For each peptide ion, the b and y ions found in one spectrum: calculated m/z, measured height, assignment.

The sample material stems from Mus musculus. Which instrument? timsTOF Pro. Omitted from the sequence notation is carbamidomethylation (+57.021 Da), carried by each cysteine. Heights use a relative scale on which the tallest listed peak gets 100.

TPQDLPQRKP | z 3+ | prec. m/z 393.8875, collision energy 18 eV
981.55,35.7 y8
853.49,30.8 y7
738.46,26.4 y6
625.38,71.4 y5
555.28,26.4 b5
539.80,100.0 y9²⁺
532.80,43.4 b9²⁺
528.33,29.7 y4
491.28,69.2 y8²⁺
442.19,34.6 b4
427.25,36.3 y7²⁺
369.73,35.7 y6²⁺
313.19,41.2 y5²⁺

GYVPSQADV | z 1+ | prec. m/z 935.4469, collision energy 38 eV
818.37,51.7 b8
715.36,46.6 y7
703.34,37.9 b7
632.30,30.2 b6
616.29,100.0 y6
432.21,31.0 y4
320.16,61.2 b3

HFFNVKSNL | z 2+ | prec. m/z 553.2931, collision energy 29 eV
974.48,22.1 b8
968.52,49.5 y8
860.44,33.9 b7
821.45,88.6 y7
773.41,78.6 b6
674.38,48.8 y6
645.31,100.0 b5
560.34,33.2 y5
546.25,75.1 b4
461.27,43.6 y4
432.20,36.0 b3
333.18,38.1 y3

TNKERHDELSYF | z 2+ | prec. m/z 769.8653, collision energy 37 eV
1066.50,51.9 y8
1010.47,68.5 b8
910.39,8.3 y7
881.42,63.9 b7
773.34,38.9 y6
766.40,31.5 b6
658.31,50.0 y5
629.34,46.3 b5
529.27,25.0 y4
473.24,100.0 b4
344.19,54.6 b3
329.15,58.3 y2

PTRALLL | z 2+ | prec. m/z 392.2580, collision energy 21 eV
686.46,57.2 y6
652.41,100.0 b6
585.41,25.9 y5
539.33,80.3 b5
429.31,6.5 y4
426.25,17.2 b4
355.21,15.5 b3

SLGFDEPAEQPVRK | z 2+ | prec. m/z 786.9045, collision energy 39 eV
1074.47,48.7 b10
1053.57,58.4 y9
946.42,43.4 b9
924.53,100.0 y8
827.47,8.9 y7
756.44,43.4 y6
746.34,23.0 b7
649.28,8.9 b6
627.39,75.2 y5
520.24,36.3 b5
499.34,64.6 y4
405.21,39.8 b4
303.21,37.2 y2